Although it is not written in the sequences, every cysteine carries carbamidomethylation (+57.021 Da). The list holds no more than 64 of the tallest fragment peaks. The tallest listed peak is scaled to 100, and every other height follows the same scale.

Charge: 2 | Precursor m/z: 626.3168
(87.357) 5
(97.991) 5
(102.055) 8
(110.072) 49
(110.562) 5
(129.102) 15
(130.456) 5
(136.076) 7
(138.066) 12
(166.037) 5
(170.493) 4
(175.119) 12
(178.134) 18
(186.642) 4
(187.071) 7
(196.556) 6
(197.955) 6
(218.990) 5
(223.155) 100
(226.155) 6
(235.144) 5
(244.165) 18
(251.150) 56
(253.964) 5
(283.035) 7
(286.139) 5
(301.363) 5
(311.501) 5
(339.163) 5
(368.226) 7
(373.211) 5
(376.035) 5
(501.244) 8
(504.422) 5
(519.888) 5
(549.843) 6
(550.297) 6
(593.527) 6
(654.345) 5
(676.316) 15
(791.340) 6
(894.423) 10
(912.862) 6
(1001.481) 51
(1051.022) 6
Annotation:
a2 223.155
b2 251.150
y8 1001.481
imm(H) 110.072
y5 676.316
y1 175.119
y8++ 501.244
y6 791.340
Candidate: HIPLDQMQNR, probability 90%
Formula: C52H86N18O16S; Mass error: +0.0 ppm; Backbone bonds with an ion: 4 of 9; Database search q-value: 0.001

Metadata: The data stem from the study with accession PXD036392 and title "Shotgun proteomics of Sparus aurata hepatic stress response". organism=Sparus aurata. Experimental condition: material: liver; trial: net handling; time: 45 days. Proteolytic enzyme: trypsin. Data acquired on Q Exactive.